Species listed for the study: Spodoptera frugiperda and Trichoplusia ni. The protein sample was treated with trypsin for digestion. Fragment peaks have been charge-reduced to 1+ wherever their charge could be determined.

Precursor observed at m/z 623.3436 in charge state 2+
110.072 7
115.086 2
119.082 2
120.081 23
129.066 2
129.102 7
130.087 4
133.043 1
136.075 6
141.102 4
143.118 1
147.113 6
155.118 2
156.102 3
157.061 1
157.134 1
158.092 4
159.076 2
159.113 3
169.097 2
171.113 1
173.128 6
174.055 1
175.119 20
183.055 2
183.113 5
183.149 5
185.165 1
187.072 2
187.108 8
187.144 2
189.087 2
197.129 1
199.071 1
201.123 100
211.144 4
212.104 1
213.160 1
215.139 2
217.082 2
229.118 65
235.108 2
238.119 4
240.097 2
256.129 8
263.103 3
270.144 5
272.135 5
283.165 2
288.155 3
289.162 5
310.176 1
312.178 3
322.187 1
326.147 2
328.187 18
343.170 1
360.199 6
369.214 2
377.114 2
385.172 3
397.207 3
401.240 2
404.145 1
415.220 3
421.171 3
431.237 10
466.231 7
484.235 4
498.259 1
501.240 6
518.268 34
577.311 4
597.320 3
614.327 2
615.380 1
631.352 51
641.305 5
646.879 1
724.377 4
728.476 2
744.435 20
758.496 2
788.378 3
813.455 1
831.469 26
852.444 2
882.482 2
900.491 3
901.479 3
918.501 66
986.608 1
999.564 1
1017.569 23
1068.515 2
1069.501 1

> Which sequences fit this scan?
- DIVSSIISAANR (0.99)

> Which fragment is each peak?
201.123: a2
918.501: y9
229.118: b2
631.352: y6
518.268: y5
831.469: y8
1017.569: y10
744.435: y7
175.119: y1
328.187: b3
431.237: y4
187.108: internal VS
501.240: y5-NH3
360.199: y3
289.162: y2
272.135: y2-NH3
270.144: internal SSI-H2O
158.092: y1-NH3
484.235: b5-H2O
415.220: b4
901.479: y9-NH3
159.113: internal VS-CO
900.491: y9-H2O
397.207: b4-H2O
597.320: b6-H2O
288.155: internal SSI
169.097: internal VS-H2O
401.240: internal SSII
159.076: internal SA
813.455: y8-H2O
999.564: y10-H2O
185.165: internal IV-CO
213.160: internal IV
310.176: b3-H2O
343.170: y3-NH3

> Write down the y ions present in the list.
y1, y2, y3, y4, y5, y6, y7, y8, y9 and y10.

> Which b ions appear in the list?
b2, b3 and b4.

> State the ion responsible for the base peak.
The peak at m/z 201.123 is a2: the first 2 residues (DI), charge 1+, minus CO.

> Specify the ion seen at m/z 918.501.
m/z 918.501 is labelled y9, which refers to the last 9 residues (SSIISAANR), charge 1+.